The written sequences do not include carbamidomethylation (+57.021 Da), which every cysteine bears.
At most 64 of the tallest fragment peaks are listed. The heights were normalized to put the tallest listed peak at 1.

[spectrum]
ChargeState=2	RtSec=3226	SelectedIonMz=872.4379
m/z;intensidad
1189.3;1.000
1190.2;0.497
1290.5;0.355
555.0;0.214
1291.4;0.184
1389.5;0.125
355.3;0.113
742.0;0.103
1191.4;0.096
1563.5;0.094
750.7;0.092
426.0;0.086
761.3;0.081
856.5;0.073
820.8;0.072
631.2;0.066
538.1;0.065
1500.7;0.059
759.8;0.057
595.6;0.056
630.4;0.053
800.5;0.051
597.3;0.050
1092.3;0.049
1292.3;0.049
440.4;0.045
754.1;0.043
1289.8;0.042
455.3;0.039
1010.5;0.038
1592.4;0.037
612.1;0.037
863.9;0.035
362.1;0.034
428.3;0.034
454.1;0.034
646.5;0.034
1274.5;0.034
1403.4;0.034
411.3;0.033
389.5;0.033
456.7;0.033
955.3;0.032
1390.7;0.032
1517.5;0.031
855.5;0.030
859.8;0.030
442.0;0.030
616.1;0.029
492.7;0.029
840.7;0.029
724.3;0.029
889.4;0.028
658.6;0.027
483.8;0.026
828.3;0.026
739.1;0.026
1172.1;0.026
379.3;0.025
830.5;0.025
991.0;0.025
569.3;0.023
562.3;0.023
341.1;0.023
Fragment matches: 1189.3 y10, 1190.2 y10 M+1, 1290.5 y11, 555.0 b5, 1291.4 y11 M+1, 1389.5 y12, 355.3 b3, 1563.5 b14, 750.7 y13-H2O²⁺ or y13-NH3²⁺, 426.0 a4, 538.1 b5-NH3, 1092.3 y9, 454.1 b4, 1403.4 b13, 955.3 b9, 1390.7 y12 M+1, 1517.5 y13, 341.1 y2
Sequence: LLQVTPTDSGEYVCR(+6)
Confidence: firm
PTMs: a heavy SILAC label on R15
Formula: C68[13C]6H120N20O26S
Error: +0.4 ppm
Share of listed intensity explained: 62%
Backbone bonds with an ion: 8 of 14
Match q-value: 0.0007
Source protein: Basement membrane-specific heparan sulfate proteoglycan core protein (Hspg2, E9PZ16)
Residues: 2488-2502
Protein's organism: Mus musculus

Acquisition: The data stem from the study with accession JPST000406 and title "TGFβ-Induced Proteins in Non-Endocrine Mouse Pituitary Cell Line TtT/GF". organism=Mus musculus. Experimental condition: strain: TtT/GF; material: cultured cells; silac mix: vehicle (light) and SB431542 TGFβ receptor I inhibitor (heavy); fraction: fraction 3. Digestion enzyme: trypsin. Mass spectrometer used: LTQ Orbitrap. MS2 resolution: low (0.5 m/z tolerance).